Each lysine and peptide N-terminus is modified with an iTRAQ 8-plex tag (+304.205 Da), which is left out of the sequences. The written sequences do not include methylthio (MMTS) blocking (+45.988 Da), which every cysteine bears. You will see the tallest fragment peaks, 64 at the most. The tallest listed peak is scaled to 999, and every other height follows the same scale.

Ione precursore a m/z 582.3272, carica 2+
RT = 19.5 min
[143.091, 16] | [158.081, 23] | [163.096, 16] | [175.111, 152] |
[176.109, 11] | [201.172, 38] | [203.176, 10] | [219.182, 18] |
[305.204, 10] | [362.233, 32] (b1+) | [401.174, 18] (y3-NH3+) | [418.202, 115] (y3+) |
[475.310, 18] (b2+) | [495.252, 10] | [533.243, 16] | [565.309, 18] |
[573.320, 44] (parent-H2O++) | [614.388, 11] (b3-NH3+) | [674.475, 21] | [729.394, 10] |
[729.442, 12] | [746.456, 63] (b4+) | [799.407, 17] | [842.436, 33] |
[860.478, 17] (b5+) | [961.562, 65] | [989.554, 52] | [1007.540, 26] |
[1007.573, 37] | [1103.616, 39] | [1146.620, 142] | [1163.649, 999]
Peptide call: GIRDNER
Estimated probability: 0.95
Modified residues: only the fixed ones; Precursor error: +3.2 ppm; Explained intensity: 15%; Bond coverage: 4 of 6; Neutral mass: 1162.640 Da; Order taken from the database: R3-D4, E6-R7

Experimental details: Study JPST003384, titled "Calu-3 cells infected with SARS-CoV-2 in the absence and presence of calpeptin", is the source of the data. The sample derives from Homo sapiens. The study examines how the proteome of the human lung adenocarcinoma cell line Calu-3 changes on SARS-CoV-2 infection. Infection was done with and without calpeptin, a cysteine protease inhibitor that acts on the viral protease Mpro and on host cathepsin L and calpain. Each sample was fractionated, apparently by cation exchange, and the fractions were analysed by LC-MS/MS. The sample: strain: Calu-3; material: cells. Digestion: trypsin. For these measurements the instrument was TripleTOF 5600.